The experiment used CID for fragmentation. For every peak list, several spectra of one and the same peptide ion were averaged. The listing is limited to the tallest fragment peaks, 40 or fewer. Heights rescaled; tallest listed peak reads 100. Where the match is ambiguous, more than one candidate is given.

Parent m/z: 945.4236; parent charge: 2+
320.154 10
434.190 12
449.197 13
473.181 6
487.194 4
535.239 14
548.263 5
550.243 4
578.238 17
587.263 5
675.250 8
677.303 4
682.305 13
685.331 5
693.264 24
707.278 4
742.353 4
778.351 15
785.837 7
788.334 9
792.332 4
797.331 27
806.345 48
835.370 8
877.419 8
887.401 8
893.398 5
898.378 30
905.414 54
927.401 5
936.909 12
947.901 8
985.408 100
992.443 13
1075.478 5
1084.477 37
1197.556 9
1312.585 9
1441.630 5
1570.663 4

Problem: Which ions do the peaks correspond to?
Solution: {"434.190": "y4+", "535.239": "y5+", "682.305": "y6+", "797.331": "y7+", "898.378": "y8+", "985.408": "y9+", "1084.477": "y10+", "1197.556": "y11+", "1312.585": "y12+", "1441.630": "y13+", "1570.663": "y14+", "785.837": "y14++", "835.370": "y15++", "320.154": "b3+", "449.197": "b4+", "578.238": "b5+", "693.264": "b6+", "806.345": "b7+", "905.414": "b8+", "992.443": "b9+", "675.250": "b6-H2O+", "788.334": "b7-H2O+", "887.401": "b8-H2O+", "1075.478": "b10-H2O+", "550.243": "a5+", "778.351": "a7+", "877.419": "a8+", "473.181": "int VEED", "487.194": "int EEDL"}

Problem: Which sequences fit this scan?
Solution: GYVEEDLVSTDFTGDSR (prob. 99%)